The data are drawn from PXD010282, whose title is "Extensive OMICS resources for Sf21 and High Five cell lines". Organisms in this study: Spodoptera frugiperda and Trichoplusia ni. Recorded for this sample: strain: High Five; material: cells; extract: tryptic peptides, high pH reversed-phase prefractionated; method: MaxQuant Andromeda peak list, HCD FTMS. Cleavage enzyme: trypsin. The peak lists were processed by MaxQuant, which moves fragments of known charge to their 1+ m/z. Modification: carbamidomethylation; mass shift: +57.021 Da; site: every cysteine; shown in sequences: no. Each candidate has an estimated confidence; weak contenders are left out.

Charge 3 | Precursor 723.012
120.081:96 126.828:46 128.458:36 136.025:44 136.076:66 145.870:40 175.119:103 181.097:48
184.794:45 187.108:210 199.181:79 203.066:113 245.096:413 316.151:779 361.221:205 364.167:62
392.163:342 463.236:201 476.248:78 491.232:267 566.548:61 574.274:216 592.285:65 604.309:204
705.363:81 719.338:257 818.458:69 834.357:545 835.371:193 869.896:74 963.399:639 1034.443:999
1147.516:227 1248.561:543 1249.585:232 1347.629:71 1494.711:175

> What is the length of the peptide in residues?
It has 19 residues.

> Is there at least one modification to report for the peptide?
Yes - oxidation on M6.

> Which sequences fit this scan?
SDLIPM(+15.99)FVTLAEDDQDSVR
Confidence: 0.99
Next best: none

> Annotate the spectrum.
y9+ 1034.443; b3+ 316.151; y8+ 963.399; y7+ 834.357; y11+ 1248.561; internal PM(+15.99) 245.096; internal PM(+15.99)F 392.163; internal PM(+15.99)FV 491.232; y6+ 719.338; y10+ 1147.516; y10++ 574.274; internal SV 187.108; y3+ 361.221; y5+ 604.309; y13+ 1494.711; b2+ 203.066; y1+ 175.119; imm(F) 120.081; internal PM(+15.99)FVTL 705.363; y4+ 476.248; y15++ 869.896; y12+ 1347.629; internal PM(+15.99)FVT 592.285

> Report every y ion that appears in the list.
y1, y3, y4, y5, y6, y7, y8, y9, y10, y11, y12, y13 and y15.

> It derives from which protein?
Protein phosphatase PP2A regulatory subunit A (LOC113494680, A0A7E5VKT5, Trichoplusia ni), residues 205 to 223.

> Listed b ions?
b2 and b3.

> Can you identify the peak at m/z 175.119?
The ion y1+ accounts for m/z 175.119: the last residue (R), charge 1+.